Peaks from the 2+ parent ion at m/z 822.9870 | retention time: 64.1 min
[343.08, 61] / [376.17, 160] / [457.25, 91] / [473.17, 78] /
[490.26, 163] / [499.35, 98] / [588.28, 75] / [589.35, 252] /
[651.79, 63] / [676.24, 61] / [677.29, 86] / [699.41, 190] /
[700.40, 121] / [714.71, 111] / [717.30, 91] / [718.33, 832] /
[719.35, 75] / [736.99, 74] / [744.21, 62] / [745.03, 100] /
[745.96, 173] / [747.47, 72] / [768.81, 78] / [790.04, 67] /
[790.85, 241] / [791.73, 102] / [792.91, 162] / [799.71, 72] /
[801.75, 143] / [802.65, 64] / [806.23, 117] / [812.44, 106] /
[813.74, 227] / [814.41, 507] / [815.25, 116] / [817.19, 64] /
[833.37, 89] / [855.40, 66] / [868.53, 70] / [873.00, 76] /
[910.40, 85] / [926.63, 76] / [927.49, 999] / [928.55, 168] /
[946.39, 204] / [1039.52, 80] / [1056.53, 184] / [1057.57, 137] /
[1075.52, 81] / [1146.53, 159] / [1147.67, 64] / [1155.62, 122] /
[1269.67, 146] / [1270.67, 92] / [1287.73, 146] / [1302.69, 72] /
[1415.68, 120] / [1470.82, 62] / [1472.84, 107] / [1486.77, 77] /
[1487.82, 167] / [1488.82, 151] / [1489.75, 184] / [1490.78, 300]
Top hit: (tmt)-LRAELDEVNK(tmt)
Reliability: 0.99
PTMs: a TMT 6/10/11-plex tag on the N-terminus and a TMT 6/10/11-plex tag on K10
Calculated monoisotopic mass: 1643.9612 Da
Share of listed intensity explained: 56%
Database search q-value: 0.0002
Taxon: Homo sapiens
Order not shown by the fragments: none
What each peak is: y1 at 376.17, y2 at 490.26, y3 at 589.35, y4 at 718.33, y5 at 833.37, y6 at 946.39, y7 at 1075.52, y8 at 1146.53, y9 at 1302.69, y9++ at 651.79, b1 at 343.08, b2 at 499.35, b4 at 699.41, b5 at 812.44, b6 at 927.49, b7 at 1056.53, b8 at 1155.62, b9 at 1269.67, y2-NH3 at 473.17, b6-NH3 at 910.40, b7-NH3 at 1039.52, prec-H2O++ at 814.41, y4 isotope at 719.35, b6 isotope at 928.55, b7 isotope at 1057.57, y8 isotope at 1147.67, b9 isotope at 1270.67

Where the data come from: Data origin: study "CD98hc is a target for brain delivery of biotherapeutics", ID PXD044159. The analysed material came from Homo sapiens. The study engineers an Fc-based transport vehicle binding CD98hc (SLC3A2) to carry antibodies across the blood-brain barrier, and characterises its kinetics and biodistribution in knock-in mice and cynomolgus monkeys. These runs are TMT-multiplexed proteomics of isolated brain vessels (capillaries), likely used to profile membrane transporter targets such as CD98hc at the blood-brain barrier. The runs are two TMT sets, each split into 8 high-pH fractions. The protease used was trypsin. MS/MS on Orbitrap Fusion, fragmentation by CID. The fragment scans are low resolution (about ±0.5 m/z).